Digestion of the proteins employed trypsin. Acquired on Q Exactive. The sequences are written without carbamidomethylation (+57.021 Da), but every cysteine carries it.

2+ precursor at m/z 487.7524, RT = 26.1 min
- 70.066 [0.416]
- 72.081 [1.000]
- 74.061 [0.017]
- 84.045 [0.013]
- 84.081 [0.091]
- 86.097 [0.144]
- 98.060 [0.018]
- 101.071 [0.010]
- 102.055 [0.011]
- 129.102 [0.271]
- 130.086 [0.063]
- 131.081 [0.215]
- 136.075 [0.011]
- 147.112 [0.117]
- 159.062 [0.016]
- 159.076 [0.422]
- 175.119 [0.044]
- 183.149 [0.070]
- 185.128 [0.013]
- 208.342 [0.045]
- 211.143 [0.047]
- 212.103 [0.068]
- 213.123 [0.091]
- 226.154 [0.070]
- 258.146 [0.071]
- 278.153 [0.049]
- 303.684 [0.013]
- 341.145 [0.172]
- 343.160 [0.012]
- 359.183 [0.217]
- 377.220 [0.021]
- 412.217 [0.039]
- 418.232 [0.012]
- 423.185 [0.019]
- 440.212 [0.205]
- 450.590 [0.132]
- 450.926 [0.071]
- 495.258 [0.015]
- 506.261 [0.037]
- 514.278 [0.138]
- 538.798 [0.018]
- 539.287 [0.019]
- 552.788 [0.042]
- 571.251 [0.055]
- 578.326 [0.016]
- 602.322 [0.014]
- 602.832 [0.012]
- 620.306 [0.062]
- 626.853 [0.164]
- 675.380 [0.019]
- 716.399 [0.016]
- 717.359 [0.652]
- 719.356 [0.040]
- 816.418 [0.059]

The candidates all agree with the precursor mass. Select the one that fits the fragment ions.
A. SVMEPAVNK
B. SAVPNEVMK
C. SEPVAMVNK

Which one? B, SAVPNEVMK. Matched fragment ions of the b and y series: 1 for A, 9 for B and 1 for C.

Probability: 0.99
What each peak is:
70.07  imm. P
72.08  imm. V
84.05  imm. E-H2O
84.08  imm. K-NH3
102.06  imm. E
129.10  y1-H2O
130.09  y1-NH3
131.08  a2
147.11  y1
159.08  b2
212.10  int PN
258.15  b3
278.15  y2
341.15  int PNE
343.16  int NEV
359.18  y6++
377.22  y3
440.21  int VPNE
506.26  y4
571.25  int PNEVM
620.31  y5
717.36  y6